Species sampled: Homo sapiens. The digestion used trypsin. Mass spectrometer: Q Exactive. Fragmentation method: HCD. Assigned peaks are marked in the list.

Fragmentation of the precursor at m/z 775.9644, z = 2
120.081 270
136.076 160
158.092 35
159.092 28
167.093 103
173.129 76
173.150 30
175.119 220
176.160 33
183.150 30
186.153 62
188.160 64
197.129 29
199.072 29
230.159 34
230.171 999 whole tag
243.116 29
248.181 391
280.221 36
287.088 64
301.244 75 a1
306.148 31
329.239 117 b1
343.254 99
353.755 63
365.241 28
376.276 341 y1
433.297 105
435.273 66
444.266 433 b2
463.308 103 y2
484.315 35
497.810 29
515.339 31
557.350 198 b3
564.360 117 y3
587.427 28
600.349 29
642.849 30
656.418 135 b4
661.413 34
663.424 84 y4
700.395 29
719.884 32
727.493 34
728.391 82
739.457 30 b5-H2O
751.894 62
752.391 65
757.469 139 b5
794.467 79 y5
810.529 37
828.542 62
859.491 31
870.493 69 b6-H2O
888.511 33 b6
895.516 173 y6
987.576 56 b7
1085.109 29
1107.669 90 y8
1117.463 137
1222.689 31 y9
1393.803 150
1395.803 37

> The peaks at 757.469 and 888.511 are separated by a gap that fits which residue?
It works out to 131.042, which fits methionine (M) (residue mass 131.040).

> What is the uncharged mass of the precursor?
1549.914 Da, where the mass equals 2 times (m/z − 1.00728).

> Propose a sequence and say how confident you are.
- (tmt)-VDLVTMVTSK(tmt), probability 99%

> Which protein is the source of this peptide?
Glutamine-dependent NAD(+) synthetase (NADSYN1, Q6IA69), residues 213 to 222.

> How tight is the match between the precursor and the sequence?
Calculated m/z 775.9650 implies an error of -0.8 ppm.

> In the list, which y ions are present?
y1, y2, y3, y4, y5, y6, y8 and y9.